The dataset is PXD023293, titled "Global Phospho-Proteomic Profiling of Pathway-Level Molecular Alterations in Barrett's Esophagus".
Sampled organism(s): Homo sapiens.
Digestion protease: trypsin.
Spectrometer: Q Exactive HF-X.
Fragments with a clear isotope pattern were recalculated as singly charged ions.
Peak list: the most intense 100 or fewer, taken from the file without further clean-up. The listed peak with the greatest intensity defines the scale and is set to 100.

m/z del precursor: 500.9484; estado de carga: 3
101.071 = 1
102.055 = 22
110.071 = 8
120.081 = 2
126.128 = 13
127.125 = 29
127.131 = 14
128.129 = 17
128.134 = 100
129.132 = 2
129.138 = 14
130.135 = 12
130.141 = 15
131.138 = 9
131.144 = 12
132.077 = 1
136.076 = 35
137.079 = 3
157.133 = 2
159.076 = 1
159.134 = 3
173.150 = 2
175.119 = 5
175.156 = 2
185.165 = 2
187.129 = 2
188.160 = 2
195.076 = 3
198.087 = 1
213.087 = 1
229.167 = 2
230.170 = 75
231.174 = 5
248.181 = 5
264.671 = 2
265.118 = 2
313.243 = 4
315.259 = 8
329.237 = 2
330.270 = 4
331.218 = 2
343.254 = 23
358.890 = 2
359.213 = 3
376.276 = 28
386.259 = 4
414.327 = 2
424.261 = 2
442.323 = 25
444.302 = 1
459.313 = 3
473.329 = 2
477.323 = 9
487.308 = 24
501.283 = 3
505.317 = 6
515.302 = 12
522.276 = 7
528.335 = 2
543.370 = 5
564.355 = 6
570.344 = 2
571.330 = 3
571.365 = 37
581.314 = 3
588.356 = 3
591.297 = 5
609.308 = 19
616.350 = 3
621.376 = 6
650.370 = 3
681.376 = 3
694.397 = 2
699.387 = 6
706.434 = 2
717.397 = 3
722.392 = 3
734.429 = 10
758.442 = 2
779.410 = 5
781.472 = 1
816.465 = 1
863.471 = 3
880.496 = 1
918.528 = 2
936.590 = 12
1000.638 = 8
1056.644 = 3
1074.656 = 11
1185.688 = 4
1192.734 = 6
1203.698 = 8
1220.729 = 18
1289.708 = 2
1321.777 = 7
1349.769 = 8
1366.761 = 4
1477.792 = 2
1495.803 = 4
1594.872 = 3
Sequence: [+229.1629]-EYSIGTGSTK[+229.1629], very high
Mods: a TMT 6/10/11-plex tag on the N-terminus and a TMT 6/10/11-plex tag on K10
Monoisotopic mass: 1499.8237 Da
Explained intensity: 57%
Bonds covered: 9 of 9
Source protein: Interferon-induced, double-stranded RNA-activated protein kinase (EIF2AK2, P19525)
Position in protein: 141-150
Species: Homo sapiens
Precursor neutral mass: 1499.823 Da
Residues whose order the peaks leave open: none
Interpreted peaks:
102.055,E immonium
126.128,reporter ion
127.125,reporter ion
127.131,reporter ion
128.129,reporter ion
128.134,reporter ion
129.132,reporter ion
129.138,reporter ion
130.135,reporter ion
130.141,reporter ion
131.138,reporter ion
131.144,reporter ion
136.076,Y immonium
137.079,Y immonium+i
230.170,tag ion
231.174,tag ion+i
331.218,a1
359.213,b1
376.276,y1
459.313,y2-H2O
477.323,y2
522.276,b2
564.355,y3
581.314,a3
591.297,b3-H2O
609.308,b3
621.376,y4
694.397,a4
722.392,b4
779.410,b5